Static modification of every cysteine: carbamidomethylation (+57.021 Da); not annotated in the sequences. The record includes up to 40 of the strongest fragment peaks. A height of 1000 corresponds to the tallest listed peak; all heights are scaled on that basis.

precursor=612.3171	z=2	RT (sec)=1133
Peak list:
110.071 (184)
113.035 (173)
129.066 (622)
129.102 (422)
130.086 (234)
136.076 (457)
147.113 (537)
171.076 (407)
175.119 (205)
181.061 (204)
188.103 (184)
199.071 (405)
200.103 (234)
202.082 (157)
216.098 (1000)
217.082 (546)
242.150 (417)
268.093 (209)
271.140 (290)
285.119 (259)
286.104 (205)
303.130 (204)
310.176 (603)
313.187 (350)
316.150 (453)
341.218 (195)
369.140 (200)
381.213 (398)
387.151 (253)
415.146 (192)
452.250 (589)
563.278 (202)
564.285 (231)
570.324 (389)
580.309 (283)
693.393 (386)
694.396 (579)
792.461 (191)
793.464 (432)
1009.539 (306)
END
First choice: TNSEVIQAAYK
Confidence: 0.99
Calculated monoisotopic mass: 1222.6194 Da | Matched intensity: 68% | Precursor neutral mass: 1222.620 Da | Termini: one end was not made by the enzyme | Residues the ladder does not order: T1-N2
Identified fragments:
216.10 b2
310.18 y2
452.25 y4
217.08 internal SE
147.11 y1
136.08 imm Y
316.15 internal SEV
129.10 y1-H2O
242.15 internal IQ
199.07 b2-NH3
381.21 y3
693.39 y6
313.19 internal IQA
271.14 internal QAA
580.31 y5
285.12 b3-H2O
200.10 internal QA
130.09 y1-NH3
286.10 b3-NH3
303.13 b3
563.28 y5-NH3
341.22 internal VIQ
415.15 b4-NH3
792.46 y7
188.10 a2
202.08 internal NS

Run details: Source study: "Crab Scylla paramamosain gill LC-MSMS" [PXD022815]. The biological material was derived from Scylla paramamosain. The proteins underwent trypsin digestion. Spectra were acquired by HCD fragmentation; the instrument was Orbitrap Fusion Lumos.